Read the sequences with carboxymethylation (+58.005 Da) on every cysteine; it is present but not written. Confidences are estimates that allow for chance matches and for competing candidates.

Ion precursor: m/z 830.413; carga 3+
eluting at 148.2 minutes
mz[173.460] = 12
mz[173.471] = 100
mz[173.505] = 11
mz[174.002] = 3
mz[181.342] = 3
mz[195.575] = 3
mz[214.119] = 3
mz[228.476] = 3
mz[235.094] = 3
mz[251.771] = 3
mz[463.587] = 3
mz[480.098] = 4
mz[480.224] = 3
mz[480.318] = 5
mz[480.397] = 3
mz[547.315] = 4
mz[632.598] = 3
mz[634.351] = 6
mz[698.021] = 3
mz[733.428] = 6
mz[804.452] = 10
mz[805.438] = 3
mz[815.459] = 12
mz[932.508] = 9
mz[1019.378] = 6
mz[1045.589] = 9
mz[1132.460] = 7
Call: VSEESEDQDIVNVLQAVSESLAK (90%)
Calculated monoisotopic mass: 2488.2181 Da | Share of listed intensity explained: 21% | Cleavages seen: 7 of 22 | Stretches of unproven order: V1-D9, V11-V13, A16-V17, E19-K23
Peaks accounted for:
  547.32 y5
  634.35 y6
  804.45 y8
  932.51 y9
  1019.38 b9
  1045.59 y10
  1132.46 b10

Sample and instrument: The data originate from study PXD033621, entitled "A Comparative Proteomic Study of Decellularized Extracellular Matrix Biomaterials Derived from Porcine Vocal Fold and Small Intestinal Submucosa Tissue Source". Species sampled: Sus scrofa. Conditions of this sample: material: vocal fold; treatment: decellularized. Proteins were digested with trypsin. Instrument: Orbitrap Fusion.